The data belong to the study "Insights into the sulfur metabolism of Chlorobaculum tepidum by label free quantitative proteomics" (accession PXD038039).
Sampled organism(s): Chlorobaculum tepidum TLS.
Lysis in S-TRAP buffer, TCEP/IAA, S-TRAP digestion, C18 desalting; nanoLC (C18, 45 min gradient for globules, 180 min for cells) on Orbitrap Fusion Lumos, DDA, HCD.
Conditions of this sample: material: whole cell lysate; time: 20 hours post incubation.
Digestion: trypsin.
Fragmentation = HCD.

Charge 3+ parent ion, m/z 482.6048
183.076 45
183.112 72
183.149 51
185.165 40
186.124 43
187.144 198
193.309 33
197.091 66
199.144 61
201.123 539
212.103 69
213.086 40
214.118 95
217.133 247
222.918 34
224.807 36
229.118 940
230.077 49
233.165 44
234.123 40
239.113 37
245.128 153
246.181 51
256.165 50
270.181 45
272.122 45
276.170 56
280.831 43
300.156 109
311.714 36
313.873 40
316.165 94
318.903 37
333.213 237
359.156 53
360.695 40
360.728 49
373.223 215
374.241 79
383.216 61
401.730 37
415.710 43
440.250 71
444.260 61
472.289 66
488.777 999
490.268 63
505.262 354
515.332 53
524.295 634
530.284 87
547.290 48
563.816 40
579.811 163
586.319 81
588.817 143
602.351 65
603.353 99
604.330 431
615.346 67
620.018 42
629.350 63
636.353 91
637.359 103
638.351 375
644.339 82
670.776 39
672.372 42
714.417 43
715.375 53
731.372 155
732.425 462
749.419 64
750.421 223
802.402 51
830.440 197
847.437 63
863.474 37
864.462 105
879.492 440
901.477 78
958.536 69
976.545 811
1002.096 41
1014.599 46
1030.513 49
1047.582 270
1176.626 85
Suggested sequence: AVVEAPFKVGDSVK, probability 0.99
Modified residues: none; Calculated mass: 1444.7926 Da; Mass error: -0.0 ppm; Bond coverage: 10 of 13; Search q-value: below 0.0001; Protein's organism: Chlorobaculum tepidum; Order taken from the database: A1-V2, G10-D11, V13-K14
Marked peaks: VV internal = 199.144, VE-CO internal = 201.123, PF-CO internal = 217.133, VE internal = 229.118, PF internal = 245.128, y2 = 246.181, b3 = 270.181, VGD internal = 272.122, FK internal = 276.170, VEA internal = 300.156, APF internal = 316.165, y3 = 333.213, VGDS internal = 359.156, PFK internal = 373.223, y8++ = 440.250, APFK internal = 444.260, PFKV internal = 472.289, y9++ = 488.777, y5 = 505.262, y10++ = 524.295, y11-H2O++ = 579.811, y6-H2O = 586.319, y11++ = 588.817, y6 = 604.330, y12-H2O++ = 629.350, y12++ = 638.351, PFKVGD internal = 644.339, y7-H2O = 714.417, y7 = 732.425, y8 = 879.492, y9-H2O = 958.536, y9 = 976.545, y10 = 1047.582, y11 = 1176.626